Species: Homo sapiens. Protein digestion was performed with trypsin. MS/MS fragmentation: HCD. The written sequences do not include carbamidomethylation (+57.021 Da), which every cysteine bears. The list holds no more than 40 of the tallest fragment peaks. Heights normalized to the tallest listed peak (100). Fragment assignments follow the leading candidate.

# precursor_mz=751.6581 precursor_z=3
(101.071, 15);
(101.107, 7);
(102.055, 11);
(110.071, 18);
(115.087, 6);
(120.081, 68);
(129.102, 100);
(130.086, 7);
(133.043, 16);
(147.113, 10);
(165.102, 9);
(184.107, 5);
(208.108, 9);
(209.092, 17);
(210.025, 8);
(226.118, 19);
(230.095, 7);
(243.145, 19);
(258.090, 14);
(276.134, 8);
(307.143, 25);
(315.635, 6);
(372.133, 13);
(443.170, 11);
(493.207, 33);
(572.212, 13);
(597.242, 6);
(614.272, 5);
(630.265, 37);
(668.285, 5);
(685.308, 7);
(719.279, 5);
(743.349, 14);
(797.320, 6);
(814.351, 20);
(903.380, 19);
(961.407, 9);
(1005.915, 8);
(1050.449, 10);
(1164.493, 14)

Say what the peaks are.
147.113 = y1 +K; 307.143 = y2 +C; 493.207 = y4 +GE; 630.265 = y5 +H; 315.635 = y5++; 743.349 = y6 +I; 903.380 = y7 +C; 1050.449 = y8 +F; 1164.493 = y9 +N; 1005.915 = y16++; 243.145 = b2 +KN; 614.272 = b5 +PCN; 685.308 = b6 +A; 814.351 = b7 +E; 129.102 = y1-H2O; 130.086 = y1-NH3; 226.118 = b2-NH3; 597.242 = b5-NH3; 668.285 = b6-NH3; 797.320 = b7-NH3; 101.107 = a1; 230.095 = int(PC-CO); 258.090 = int(PC); 276.134 = int(FQ); 372.133 = int(NPC); 443.170 = int(PCNA); 572.212 = int(PCNAE); 719.279 = int(PCNAEF); 101.071 = immonium Q; 102.055 = immonium E; 110.071 = immonium H; 120.081 = immonium F; 133.043 = immonium C(cam)

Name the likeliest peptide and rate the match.
1. KNPCNAEFQNFCIHGECK: 99%

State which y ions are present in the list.
y1, y2, y4, y5, y6, y7, y8, y9 and y16.